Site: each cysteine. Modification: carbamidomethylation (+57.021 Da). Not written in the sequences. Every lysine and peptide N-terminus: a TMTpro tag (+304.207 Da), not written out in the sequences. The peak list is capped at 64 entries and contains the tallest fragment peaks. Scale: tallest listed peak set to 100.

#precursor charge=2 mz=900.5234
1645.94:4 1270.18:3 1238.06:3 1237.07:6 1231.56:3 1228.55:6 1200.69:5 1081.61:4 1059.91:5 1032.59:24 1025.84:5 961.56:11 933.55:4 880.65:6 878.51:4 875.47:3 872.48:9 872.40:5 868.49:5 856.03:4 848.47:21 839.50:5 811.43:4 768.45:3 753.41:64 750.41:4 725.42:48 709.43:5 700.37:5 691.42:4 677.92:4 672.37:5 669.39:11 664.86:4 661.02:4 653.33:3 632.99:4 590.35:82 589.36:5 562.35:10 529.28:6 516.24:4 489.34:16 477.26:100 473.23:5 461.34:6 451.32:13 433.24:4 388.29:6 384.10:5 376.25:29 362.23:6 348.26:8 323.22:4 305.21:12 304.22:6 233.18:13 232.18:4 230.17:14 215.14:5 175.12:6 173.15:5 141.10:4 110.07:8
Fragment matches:
y1 +K: 451.32
y3 +SM: 669.39
y4 +V: 768.45
y5 +A: 839.50
y7 +EL: 1081.61
b1 +A: 376.25
b2 +I: 489.34
b5 +TEE: 848.47
b6 +L: 961.56
b7 +A: 1032.59
b9-H2O: 1200.69
a1: 348.26
a2: 461.34
a6: 933.55
whole tag: 305.21
Suggested sequence: AITEELAVSMK (very high)
Modifications: only the fixed ones
Bond coverage: 8 of 10
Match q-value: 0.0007
Protein match: Neurofilament medium polypeptide (NEFM, P07197)
Neutral mass: 1799.032 Da
Termini: one end was not made by the enzyme

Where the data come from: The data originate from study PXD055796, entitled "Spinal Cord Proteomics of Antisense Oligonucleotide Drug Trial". This one is from Homo sapiens. Experimental condition: run type: fraction series; material: spinal cord tissue; extract: high-pH reversed-phase peptide fraction; fraction: 87. Digestion: trypsin. Data were collected with HCD fragmentation on Orbitrap Astral.